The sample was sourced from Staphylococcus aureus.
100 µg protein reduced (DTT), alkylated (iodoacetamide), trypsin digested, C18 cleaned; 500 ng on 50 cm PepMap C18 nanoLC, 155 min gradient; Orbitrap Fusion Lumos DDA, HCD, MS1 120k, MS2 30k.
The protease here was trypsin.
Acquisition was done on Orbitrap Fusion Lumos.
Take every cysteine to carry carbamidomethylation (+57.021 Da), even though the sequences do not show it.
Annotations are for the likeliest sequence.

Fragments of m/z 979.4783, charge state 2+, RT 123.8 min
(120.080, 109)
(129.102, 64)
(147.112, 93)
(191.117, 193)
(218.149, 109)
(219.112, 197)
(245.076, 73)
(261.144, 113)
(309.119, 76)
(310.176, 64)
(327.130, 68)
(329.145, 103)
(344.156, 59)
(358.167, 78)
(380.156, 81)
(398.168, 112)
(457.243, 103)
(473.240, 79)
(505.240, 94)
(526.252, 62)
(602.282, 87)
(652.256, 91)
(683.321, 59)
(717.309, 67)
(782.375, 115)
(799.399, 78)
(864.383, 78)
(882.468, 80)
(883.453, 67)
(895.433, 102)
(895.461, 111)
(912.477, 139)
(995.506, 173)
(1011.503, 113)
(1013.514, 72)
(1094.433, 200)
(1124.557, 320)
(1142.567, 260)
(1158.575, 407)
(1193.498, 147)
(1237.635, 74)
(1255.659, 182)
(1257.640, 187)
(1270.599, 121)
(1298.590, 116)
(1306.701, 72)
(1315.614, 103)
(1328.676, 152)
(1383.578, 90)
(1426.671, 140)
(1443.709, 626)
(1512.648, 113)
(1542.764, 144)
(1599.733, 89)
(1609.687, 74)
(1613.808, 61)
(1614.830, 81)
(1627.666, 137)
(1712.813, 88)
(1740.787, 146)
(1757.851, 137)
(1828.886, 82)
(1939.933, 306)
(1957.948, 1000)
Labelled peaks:
147.11  y1 +K
218.15  y2 +A
1011.50  y9
1158.58  y10 +F
1257.64  y11 +V
1328.68  y12 +A
1443.71  y13 +D
1542.76  y14 +V
1613.81  y15 +A
1757.85  y17 +GS
1828.89  y18 +A
1298.59  b13
1740.79  b17
129.10  y1-H2O
327.13  b4-H2O
398.17  b5-H2O
782.38  b9-H2O
1609.69  b16-H2O
1712.81  a17
1957.95  p
120.08  immonium F
Proposed peptides:
1) EAGSAVDAVFESIQNSLAK + a sodium ion in place of a proton (+21.982 Da) (site open) (probable)
Organism: Staphylococcus aureus